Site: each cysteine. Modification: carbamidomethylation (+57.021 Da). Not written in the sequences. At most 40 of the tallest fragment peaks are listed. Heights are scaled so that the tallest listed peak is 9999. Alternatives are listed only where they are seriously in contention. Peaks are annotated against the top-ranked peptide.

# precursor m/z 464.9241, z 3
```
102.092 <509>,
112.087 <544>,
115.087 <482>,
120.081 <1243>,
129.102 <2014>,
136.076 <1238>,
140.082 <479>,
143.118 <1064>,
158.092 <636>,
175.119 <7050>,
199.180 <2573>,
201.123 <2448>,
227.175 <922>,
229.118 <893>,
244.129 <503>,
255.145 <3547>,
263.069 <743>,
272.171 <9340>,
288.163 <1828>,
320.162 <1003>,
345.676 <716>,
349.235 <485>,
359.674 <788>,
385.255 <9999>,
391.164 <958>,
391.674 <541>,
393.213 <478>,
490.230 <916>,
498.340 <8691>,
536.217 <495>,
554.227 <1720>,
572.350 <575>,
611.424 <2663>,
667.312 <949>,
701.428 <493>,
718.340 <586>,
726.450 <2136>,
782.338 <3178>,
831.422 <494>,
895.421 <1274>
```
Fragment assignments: {"175.12": "y1 +R", "272.17": "y2 +P", "385.26": "y3 +I", "498.34": "y4 +I", "611.42": "y5 +L", "726.45": "y6 +D", "263.07": "b2 +M[+15.9949]D", "391.16": "b3 +K", "554.23": "b4 +Y", "667.31": "b5 +I", "782.34": "b6 +D", "391.67": "b6++", "895.42": "b7 +L", "158.09": "y1-NH3", "255.15": "y2-NH3", "490.23": "b4-CH4SO", "536.22": "b4-H2O", "718.34": "b6-CH4SO", "831.42": "b7-CH4SO", "199.18": "internal LI-CO", "201.12": "internal ID-CO", "227.18": "internal LI", "229.12": "internal ID", "244.13": "internal DK", "112.09": "imm. R-NH3", "136.08": "imm. Y"}
Sequence: M[+15.9949]DKYIDLIIPR 0.99
Mods: oxidation on M1; Formula: C63H105N15O18S; Calculated mass: 1391.7483 Da; Precursor error: +1.6 ppm; Matched intensity: 84%; Bond coverage: 9 of 10; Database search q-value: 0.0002; Protein: Gamma-glutamyl phosphate reductase (proA, A3DC22); Location: 189-199

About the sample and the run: Sample conditions: organism: SEM1b microbial consortium (Ruminiclostridium thermocellum, Coprothermobacter proteolyticus, Methanothermobacter thermautotrophicus and others); material: cells from culture; medium: spruce cellulose medium; time: 23 h. Digestion: trypsin. The measurements used Q Exactive as the mass spectrometer and HCD for fragmentation.